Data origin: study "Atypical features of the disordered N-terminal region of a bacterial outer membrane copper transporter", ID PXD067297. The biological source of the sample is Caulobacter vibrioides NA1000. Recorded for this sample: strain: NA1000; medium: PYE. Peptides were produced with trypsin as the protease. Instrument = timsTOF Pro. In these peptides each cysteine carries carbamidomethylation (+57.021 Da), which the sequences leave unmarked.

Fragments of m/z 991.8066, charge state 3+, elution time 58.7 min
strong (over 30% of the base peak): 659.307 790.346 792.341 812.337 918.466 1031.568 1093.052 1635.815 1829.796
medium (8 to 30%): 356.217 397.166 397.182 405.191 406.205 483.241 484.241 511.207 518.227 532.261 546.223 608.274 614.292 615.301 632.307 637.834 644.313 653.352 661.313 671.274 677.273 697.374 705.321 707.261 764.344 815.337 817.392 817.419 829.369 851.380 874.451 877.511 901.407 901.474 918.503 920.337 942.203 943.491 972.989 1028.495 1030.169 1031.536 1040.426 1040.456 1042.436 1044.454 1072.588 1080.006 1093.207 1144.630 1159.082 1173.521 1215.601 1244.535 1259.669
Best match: EGVEMIMPGDNAELDVELITPIAMEEK - fairly high
Calculated monoisotopic mass: 2972.4069 Da
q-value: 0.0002
Organism: Caulobacter vibrioides
Observed mass: 2972.398 Da
Residues whose order the peaks leave open: E1-M5, P8-A12, E13-E17, P21-M24, E25-K27
Fragment assignments:
356.217	int. ELI
397.166	b4-H2O
405.191	y3
518.227	y4-H2O
546.223	b5
659.307	b6
790.346	b7
817.419	y7
918.466	y8
1031.536	y9
1144.630	y10
1244.535	b12
1829.796	b17